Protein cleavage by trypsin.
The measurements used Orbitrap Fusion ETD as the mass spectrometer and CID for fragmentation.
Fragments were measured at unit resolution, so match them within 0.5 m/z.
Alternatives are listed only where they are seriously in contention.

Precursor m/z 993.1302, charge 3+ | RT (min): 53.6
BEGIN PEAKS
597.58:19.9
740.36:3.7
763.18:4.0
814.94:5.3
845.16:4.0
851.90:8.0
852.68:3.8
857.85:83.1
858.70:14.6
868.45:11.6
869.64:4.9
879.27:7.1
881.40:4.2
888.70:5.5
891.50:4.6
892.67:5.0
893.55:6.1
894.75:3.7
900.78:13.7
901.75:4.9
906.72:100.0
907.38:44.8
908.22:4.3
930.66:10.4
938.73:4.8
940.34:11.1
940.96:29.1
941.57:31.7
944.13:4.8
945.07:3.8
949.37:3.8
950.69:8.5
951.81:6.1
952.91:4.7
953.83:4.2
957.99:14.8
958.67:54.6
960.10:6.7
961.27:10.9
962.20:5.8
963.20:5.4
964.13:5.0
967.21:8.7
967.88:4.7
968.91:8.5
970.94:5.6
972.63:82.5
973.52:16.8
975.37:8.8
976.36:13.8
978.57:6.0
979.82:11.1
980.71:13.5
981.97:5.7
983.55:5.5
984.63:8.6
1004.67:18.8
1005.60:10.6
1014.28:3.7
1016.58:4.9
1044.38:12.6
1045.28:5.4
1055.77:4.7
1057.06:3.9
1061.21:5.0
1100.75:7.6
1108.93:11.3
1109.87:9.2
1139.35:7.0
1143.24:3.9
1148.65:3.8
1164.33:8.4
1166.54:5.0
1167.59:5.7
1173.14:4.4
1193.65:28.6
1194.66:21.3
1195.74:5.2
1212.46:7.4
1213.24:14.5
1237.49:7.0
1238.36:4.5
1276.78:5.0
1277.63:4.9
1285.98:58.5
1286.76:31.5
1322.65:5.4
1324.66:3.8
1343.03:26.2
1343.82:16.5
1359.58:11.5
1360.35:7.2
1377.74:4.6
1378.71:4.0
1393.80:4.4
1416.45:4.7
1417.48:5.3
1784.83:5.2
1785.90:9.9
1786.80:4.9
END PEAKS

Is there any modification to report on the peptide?
No, there is none to report.

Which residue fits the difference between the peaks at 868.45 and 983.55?
A residue mass of 115.03, that of aspartate (D), matches the observed gap of 115.10.

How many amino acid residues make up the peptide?
Length: 25 residues.

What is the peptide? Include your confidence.
MEFPEQEKFPSSFAEPLDKGEMEFK - near certain

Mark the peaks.
* 597.58 = y10++
* 740.36 = y6
* 857.85 = y15++
* 868.45 = y7
* 869.64 = y7 13C
* 891.50 = b7
* 906.72 = y16++ or y23+++
* 941.57 = b16++
* 979.82 = y17++
* 983.55 = y8
* 1044.38 = y18++
* 1108.93 = y19++
* 1166.54 = b9
* 1193.65 = y10
* 1194.66 = y10 13C
* 1285.98 = y22++
* 1322.65 = y11
* 1343.03 = b23++
* 1359.58 = y23++
* 1393.80 = y12
* 1784.83 = b15

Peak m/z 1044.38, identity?
m/z 1044.38 is identified as y18++, representing the last 18 residues (KFPSSFAEPLDKGEMEFK), charge 2+.